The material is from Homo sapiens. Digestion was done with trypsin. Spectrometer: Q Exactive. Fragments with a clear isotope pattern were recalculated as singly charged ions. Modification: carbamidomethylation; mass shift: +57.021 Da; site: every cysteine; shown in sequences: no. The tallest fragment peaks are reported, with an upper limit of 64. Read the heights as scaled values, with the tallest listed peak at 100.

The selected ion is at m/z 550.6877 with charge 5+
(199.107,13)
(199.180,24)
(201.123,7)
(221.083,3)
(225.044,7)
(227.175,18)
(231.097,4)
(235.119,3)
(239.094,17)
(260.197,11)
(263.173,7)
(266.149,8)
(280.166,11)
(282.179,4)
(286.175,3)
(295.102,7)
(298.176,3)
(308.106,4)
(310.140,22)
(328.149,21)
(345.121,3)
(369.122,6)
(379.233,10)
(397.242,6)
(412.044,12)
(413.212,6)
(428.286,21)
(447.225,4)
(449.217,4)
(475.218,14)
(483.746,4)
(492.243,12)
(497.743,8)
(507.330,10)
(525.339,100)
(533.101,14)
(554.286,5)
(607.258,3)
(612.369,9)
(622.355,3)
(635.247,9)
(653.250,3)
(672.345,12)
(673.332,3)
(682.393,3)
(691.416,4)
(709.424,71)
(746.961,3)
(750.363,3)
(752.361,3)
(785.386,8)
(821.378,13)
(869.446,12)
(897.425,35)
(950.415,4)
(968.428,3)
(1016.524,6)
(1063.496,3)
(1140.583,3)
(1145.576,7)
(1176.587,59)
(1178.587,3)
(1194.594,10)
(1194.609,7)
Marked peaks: 199.107 internal PT, 199.180 a(2), 201.123 internal LS, 227.175 b(2), 231.097 internal TE, 235.119 internal PH, 260.197 y(2), 263.173 y(5)++, 266.149 internal PPA, 282.179 internal PAL, 298.176 y(6)-NH3++, 308.106 internal CF, 310.140 internal PTE-H2O, 328.149 internal PTE, 345.121 internal CPS, 379.233 internal PPAL, 397.242 internal SLVP, 428.286 y(4), 449.217 b(7)++, 475.218 internal PTEF, 497.743 b(8)++, 525.339 y(5), 554.286 b(9)++, 612.369 y(6), 635.247 internal PTEFC, 672.345 y(12)++, 691.416 y(7)-H2O, 709.424 y(7), 750.363 b(6), 869.446 y(8), 897.425 b(7), 1016.524 y(9), 1145.576 y(10), 1176.587 b(10)-H2O, 1194.594 b(10)
Rank 1: LLEPHCFPLSLVPTEFCPSPPALK
How sure: 99%
Error: +0.1 ppm
Intensity explained: 76%
Cleavages seen: 15 of 23
Organism: Homo sapiens
Precursor neutral mass: 2748.402 Da